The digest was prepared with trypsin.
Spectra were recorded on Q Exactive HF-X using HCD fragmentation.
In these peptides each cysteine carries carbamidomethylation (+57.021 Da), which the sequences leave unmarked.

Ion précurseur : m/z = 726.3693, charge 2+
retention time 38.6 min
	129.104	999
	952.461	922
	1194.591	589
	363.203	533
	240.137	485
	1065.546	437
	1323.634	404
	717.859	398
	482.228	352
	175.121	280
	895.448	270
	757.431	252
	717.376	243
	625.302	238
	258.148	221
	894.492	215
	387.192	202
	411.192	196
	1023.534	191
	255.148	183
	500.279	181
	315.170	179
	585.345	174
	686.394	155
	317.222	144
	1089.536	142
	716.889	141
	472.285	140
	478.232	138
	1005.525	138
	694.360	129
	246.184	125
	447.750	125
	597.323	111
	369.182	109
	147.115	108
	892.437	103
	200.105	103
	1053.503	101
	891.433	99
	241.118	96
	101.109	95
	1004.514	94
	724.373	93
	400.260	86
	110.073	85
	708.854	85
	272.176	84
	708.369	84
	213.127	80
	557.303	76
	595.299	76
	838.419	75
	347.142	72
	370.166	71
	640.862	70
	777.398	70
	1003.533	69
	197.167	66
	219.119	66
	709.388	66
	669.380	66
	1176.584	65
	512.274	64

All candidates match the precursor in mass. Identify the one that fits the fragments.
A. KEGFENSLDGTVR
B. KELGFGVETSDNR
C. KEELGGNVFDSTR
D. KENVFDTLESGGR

Final answer: C, KEELGGNVFDSTR. Matched b and y ion counts: 5 for A, 4 for B, 15 for C and 4 for D.

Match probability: 99%
Ion assignments: {"101.109": "a(1)", "175.121": "y(1)", "240.137": "b(2)-H2O", "241.118": "b(2)-NH3", "258.148": "b(2)", "363.203": "y(3)", "369.182": "b(3)-H2O", "370.166": "b(3)-NH3", "387.192": "b(3)", "472.285": "a(4)", "478.232": "y(4)", "500.279": "b(4)", "557.303": "b(5)", "625.302": "y(5)", "717.859": "precursor-NH3 2+", "724.373": "y(6)", "838.419": "y(7)", "952.461": "y(9)", "1065.546": "y(10)", "1089.536": "b(10)", "1176.584": "y(11)-H2O", "1194.591": "y(11)", "1323.634": "y(12)"}